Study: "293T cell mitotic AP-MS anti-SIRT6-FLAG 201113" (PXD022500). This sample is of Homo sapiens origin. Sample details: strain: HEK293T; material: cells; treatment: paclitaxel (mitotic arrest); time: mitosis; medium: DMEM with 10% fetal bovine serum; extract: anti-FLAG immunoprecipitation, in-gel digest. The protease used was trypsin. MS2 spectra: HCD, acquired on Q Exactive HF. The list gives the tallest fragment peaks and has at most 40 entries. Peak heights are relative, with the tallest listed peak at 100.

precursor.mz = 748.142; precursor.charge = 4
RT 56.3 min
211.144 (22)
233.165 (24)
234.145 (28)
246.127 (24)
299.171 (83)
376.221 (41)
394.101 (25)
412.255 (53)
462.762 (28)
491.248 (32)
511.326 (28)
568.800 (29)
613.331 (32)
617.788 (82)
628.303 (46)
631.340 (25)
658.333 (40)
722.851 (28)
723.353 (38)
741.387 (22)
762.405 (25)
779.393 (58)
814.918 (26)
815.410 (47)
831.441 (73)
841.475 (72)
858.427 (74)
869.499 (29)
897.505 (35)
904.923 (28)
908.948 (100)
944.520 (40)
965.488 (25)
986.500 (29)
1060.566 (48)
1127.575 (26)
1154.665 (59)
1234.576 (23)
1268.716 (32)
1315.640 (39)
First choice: [Carbamidomethyl]-LQLVKEEYITSALESTEEKLHDAASK 70%
Ions assigned: 908.948 is y17^2+ | 299.171 is b2 | 858.427 is y16^2+ | 779.393 is y14^2+ | 412.255 is b3 | 1060.566 is b8 | 628.303 is y6 | 376.221 is y4 | 658.333 is y12^2+ | 1315.640 is y12 | 723.353 is y13^2+ isotope | 897.505 is b7 | 491.248 is y5 | 869.499 is y8 | 722.851 is y13^2+ | 511.326 is b4 | 234.145 is y2 | 1127.575 is y10 | 814.918 is y15^2+ | 965.488 is y18^2+ | 246.127 is y5^2+ | 741.387 is y7